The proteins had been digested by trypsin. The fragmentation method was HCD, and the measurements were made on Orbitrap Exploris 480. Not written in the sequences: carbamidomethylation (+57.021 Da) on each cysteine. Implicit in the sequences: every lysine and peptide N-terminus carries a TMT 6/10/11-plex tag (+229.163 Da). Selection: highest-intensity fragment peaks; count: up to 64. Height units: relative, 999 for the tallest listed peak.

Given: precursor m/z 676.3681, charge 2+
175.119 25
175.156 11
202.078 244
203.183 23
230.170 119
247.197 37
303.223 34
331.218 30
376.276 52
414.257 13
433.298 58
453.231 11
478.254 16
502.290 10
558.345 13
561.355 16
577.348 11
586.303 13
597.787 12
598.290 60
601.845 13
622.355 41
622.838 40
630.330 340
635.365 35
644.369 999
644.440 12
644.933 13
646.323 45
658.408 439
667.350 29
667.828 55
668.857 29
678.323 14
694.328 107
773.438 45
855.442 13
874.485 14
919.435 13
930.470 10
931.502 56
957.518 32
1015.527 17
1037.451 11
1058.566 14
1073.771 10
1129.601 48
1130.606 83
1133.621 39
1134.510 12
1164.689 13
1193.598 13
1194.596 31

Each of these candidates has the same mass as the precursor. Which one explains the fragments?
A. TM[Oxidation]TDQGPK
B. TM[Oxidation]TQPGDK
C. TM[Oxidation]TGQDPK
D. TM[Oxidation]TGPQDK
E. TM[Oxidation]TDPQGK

Chosen: E (TM[Oxidation]TDPQGK). b and y ions matched: 7 for A, 5 for B, 5 for C, 5 for D and 10 for E.

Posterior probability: 99%
Annotation: prec-CH4SO(2+) = 644.369, y4 = 658.408, b4-CH4SO = 630.330, whole tag = 230.170, b4 = 694.328, y2 = 433.298, y1 = 376.276, y5 = 773.438, a1 = 303.223, y7-CH4SO = 957.518, b1 = 331.218, y3 = 561.355, b2 = 478.254, y6 = 874.485, b6 = 919.435, b6-CH4SO = 855.442, b2-CH4SO = 414.257